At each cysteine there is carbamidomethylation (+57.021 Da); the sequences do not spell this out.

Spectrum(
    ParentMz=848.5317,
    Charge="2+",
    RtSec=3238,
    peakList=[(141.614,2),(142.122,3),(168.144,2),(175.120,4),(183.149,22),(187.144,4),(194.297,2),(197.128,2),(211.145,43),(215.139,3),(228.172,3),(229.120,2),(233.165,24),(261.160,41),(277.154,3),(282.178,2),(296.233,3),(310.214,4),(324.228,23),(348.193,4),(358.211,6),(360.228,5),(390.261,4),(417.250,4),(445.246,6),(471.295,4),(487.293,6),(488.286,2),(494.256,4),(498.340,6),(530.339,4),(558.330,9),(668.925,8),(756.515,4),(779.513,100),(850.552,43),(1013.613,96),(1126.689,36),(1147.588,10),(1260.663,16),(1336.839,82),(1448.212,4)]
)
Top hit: FLVPLIYAPALPLIR
Confidence: very high
PTMs: none; Monoisotopic mass: 1695.0487 Da; Intensity explained: 87%; Bonds covered: 8 of 14; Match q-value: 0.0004; Measured neutral mass: 1695.049 Da; Stretches of unproven order: F1-L2, P4-L5, P9-L11, P12-I14
Matched peaks: y1 at 175.120, y4 at 498.340, y7 at 779.513, y7²⁺ at 390.261, y8 at 850.552, y9 at 1013.613, y10 at 1126.689, y12 at 1336.839, y12²⁺ at 668.925, b2 at 261.160, b3 at 360.228, a2 at 233.165, PL-CO internal at 183.149, VP internal at 197.128, PL internal at 211.145, IY internal at 277.154, LVP internal at 310.214, PLI internal at 324.228, IYA internal at 348.193, IYAP internal at 445.246, PLIY internal at 487.293, PLIYA internal at 558.330

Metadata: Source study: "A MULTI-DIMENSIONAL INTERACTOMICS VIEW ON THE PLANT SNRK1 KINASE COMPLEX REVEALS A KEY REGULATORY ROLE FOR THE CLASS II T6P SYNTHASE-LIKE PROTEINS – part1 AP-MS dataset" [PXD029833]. Taxon: Arabidopsis thaliana. Protease: trypsin.